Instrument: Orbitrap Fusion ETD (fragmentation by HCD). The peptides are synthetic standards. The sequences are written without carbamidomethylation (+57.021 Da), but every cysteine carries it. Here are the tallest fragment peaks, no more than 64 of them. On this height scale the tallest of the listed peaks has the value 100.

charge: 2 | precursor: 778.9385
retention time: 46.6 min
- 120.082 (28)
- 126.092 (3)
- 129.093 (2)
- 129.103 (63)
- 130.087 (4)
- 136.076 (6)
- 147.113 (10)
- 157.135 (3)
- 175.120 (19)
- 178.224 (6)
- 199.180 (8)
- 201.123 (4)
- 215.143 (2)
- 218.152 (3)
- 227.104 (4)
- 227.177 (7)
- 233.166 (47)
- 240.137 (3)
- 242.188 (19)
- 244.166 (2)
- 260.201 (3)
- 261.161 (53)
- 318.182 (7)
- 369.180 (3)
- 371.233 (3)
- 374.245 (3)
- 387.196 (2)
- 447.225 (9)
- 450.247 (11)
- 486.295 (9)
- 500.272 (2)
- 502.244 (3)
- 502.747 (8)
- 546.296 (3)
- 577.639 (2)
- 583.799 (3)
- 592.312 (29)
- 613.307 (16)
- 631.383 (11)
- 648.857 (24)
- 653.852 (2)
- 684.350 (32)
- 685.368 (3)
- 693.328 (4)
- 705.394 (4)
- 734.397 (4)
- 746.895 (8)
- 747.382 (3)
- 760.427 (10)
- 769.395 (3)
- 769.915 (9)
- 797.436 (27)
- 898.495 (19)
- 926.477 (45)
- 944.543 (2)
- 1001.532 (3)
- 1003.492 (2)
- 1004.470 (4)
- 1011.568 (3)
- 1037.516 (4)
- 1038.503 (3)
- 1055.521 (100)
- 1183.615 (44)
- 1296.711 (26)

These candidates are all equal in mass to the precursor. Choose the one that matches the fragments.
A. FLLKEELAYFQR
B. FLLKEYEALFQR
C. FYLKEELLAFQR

(A)

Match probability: 90%
Fragment ions:
- 120.082: Imm-F
- 136.076: Imm-Y
- 175.120: y_1
- 199.180: int LL-CO
- 227.177: int LL
- 233.166: a_2
- 242.188: int LK
- 261.161: b_2
- 371.233: int LKE
- 374.245: b_3
- 450.247: y_3
- 500.272: int LKEE
- 583.799: y_9-NH3++
- 592.312: y_9++
- 613.307: y_4
- 631.383: b_5
- 648.857: y_10++
- 684.350: y_5
- 705.394: y_11++
- 760.427: b_6
- 797.436: y_6
- 926.477: y_7
- 944.543: b_8
- 1037.516: y_8-H2O
- 1038.503: y_8-NH3
- 1055.521: y_8
- 1183.615: y_9
- 1296.711: y_10